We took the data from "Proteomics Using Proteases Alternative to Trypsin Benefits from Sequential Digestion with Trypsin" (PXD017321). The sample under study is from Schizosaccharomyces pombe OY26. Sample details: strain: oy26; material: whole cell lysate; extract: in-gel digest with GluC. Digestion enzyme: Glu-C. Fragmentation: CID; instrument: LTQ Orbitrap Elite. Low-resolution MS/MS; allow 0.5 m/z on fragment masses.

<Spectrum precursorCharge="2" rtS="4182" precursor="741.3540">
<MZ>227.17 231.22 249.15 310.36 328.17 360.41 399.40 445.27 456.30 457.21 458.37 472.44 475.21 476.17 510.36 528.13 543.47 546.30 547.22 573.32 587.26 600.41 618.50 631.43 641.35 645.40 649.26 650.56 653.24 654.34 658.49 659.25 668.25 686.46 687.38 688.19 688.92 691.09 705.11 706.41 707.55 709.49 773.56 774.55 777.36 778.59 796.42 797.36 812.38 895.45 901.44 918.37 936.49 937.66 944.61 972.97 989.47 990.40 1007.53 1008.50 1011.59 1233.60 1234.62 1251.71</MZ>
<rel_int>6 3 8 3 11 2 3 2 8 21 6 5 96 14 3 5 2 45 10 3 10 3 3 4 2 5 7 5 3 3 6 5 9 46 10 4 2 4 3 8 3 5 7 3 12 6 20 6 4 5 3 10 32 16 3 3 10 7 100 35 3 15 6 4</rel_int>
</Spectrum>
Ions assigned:
m/z 249.15: y2
m/z 475.21: y4
m/z 546.30: y5
m/z 796.42: y7
m/z 895.45: y8
m/z 1251.71: y11
m/z 472.44: b4
m/z 587.26: b5
m/z 686.46: b6
m/z 773.56: b7
m/z 936.49: b8
m/z 1007.53: b9
m/z 1233.60: b11
m/z 457.21: y4-H2O
m/z 918.37: b8-H2O
m/z 989.47: b9-H2O
m/z 668.25: b6-H2O or b12^2
m/z 458.37: y4-H2O 13C
m/z 476.17: y4 13C
m/z 547.22: y5 13C
m/z 687.38: b6 13C
m/z 774.55: b7 13C
m/z 797.36: y7 13C
m/z 937.66: b8 13C
m/z 990.40: b9-H2O 13C
m/z 1008.50: b9 13C
Ranking: {"TEKIDVSYAPETE": "99%"}
PTMs: none | Precursor error: +0.1 ppm | Intensity explained: 77% | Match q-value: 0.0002 | Source protein: Calnexin homolog (cal1, P36581) | Location: 540-552 | Organism: Schizosaccharomyces pombe | Precursor neutral mass: 1480.693 Da | Residues the ladder does not order: T1-E2, K3-I4, P10-E11, T12-E13